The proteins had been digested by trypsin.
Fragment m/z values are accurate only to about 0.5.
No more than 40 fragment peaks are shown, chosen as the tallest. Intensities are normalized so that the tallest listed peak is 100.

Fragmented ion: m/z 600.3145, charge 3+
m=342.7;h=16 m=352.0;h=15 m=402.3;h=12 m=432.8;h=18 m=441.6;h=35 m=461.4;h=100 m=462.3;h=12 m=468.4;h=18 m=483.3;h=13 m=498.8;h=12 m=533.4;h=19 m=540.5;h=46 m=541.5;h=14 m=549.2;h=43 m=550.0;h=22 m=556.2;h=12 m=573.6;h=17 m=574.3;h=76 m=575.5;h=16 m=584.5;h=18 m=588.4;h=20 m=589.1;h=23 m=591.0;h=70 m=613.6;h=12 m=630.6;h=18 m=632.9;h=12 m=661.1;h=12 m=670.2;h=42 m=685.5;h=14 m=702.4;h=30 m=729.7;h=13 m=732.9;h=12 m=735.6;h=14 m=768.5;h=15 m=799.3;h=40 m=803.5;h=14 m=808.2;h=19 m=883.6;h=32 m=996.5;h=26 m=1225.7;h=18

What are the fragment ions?
- 402.3: y7 2+
- 461.4: y4
- 462.3: y4 isotope
- 498.8: b10 2+
- 540.5: b11-H2O 2+
- 549.2: b11 2+
- 574.3: y5
- 575.5: y5 isotope
- 613.6: b12 2+
- 661.1: b13-H2O 2+
- 670.2: b13 2+
- 702.4: y6
- 768.5: b8
- 803.5: y7
- 808.2: y15 2+
- 883.6: b9
- 996.5: b10
- 1225.7: b12

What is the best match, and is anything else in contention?
1. LAGADLNLDLTQIDNGR - confident

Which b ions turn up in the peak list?
b8, b9, b10, b11, b12 and b13.

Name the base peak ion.
m/z 461.4 is labelled y4, which refers to the last 4 residues (DNGR), charge 1+.

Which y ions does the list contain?
y4, y5, y6, y7 and y15.

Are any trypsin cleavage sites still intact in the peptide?
None were missed.